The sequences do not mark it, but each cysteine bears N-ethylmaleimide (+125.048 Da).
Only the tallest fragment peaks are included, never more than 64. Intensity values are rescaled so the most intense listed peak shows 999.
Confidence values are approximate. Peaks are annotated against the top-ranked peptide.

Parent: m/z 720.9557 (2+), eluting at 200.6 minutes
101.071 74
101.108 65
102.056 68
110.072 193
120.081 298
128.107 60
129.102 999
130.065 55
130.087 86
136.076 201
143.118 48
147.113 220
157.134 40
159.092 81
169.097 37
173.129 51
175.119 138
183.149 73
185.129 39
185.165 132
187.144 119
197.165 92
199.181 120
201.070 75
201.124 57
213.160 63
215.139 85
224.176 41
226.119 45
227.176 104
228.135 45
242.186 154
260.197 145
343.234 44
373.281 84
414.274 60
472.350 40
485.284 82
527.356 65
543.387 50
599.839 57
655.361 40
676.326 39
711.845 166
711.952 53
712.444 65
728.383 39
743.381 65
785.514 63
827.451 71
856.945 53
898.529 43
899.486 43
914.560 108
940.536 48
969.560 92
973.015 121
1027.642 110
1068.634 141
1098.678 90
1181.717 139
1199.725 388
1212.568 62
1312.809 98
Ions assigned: y(1) 147.113; y(2) 260.197; y(3) 373.281; y(4) 472.350; y(5) 543.387; y(7) 785.514; y(8) 914.560; y(9) 1027.642; y(10) 1098.678; y(11) 1199.725; y(12) 1312.809; b(2) 242.186; b(3) 343.234; b(4) 414.274; b(5) 527.356; b(8) 898.529; b(9) 969.560; b(9)++ 485.284; b(10) 1068.634; b(11) 1181.717; y(1)-H2O 129.102; y(1)-NH3 130.087; b(2)-H2O 224.176; a(1) 101.108; p-H2O++ 711.952; p-NH3++ 712.444; immonium E 102.056
Possible identities: {"KITALEELAVIIK": 0.99}
PTMs: none; Calculated mass: 1439.8963 Da; Intensity explained: 53%; Bond coverage: 11 of 12; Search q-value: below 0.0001

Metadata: Sample origin: Drosophila melanogaster. Experimental condition: strain: S2R+; material: cells; genotype: control knockdown (lacZ dsRNA). Proteolysis was carried out with trypsin. Acquisition details: instrument Q Exactive Plus, fragmentation HCD.